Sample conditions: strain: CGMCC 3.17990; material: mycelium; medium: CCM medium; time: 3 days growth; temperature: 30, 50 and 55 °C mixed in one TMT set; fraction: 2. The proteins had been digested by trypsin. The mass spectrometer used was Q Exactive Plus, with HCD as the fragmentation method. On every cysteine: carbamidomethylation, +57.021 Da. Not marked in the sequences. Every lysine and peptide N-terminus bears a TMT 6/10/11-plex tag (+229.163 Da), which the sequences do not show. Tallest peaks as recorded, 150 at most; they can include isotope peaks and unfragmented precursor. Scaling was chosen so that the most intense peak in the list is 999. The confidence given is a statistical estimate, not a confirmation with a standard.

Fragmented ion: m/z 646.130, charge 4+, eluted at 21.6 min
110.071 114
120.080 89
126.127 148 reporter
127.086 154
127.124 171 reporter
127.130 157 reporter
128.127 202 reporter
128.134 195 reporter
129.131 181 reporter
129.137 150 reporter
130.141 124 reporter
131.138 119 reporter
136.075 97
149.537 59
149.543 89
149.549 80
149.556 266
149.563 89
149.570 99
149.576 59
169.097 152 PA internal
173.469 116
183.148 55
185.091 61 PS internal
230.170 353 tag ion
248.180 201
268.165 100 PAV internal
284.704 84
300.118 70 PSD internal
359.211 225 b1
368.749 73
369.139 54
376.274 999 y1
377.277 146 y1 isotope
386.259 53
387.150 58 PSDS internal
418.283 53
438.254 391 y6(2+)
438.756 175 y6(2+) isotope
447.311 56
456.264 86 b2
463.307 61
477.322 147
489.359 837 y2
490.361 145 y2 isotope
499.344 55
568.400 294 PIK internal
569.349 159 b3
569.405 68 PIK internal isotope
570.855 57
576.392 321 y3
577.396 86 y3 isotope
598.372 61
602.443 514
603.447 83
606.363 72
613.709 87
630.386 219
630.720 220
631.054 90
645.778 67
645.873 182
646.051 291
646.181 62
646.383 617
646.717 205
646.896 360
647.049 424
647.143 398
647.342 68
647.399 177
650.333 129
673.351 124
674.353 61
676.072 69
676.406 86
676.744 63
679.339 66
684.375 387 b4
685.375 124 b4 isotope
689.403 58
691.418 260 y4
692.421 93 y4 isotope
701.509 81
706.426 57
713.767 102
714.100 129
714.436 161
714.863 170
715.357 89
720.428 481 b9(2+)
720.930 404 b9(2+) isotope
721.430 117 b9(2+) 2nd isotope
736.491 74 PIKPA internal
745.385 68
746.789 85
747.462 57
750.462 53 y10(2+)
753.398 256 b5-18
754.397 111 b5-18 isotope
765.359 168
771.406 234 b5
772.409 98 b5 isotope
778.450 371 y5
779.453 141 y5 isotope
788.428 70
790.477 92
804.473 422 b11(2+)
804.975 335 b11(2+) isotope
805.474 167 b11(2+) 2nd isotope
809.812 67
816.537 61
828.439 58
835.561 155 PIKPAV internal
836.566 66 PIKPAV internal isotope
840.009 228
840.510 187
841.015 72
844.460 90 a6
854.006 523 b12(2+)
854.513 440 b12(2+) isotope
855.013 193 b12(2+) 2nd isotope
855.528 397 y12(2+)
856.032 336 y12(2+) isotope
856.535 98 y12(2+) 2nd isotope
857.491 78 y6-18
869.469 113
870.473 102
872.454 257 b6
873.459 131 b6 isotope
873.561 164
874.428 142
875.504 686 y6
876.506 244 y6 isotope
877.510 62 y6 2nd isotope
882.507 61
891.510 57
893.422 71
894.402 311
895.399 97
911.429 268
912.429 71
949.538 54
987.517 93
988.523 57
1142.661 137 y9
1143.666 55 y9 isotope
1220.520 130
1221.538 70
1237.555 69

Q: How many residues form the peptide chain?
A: Peptide length = 18 residues.

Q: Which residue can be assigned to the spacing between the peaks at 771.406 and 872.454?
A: Difference 101.048, in line with threonine (T) (residue mass 101.048).

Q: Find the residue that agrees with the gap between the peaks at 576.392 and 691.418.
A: Gap: 115.026 | Match: aspartate (D) | Residue mass: 115.027

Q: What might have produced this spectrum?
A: EPLDSTPIKPAVPSDSIK, 0.99

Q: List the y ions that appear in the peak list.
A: y1, y2, y3, y4, y5, y6, y9, y10 and y12.

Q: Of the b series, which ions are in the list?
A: b1, b2, b3, b4, b5, b6, b9, b11 and b12.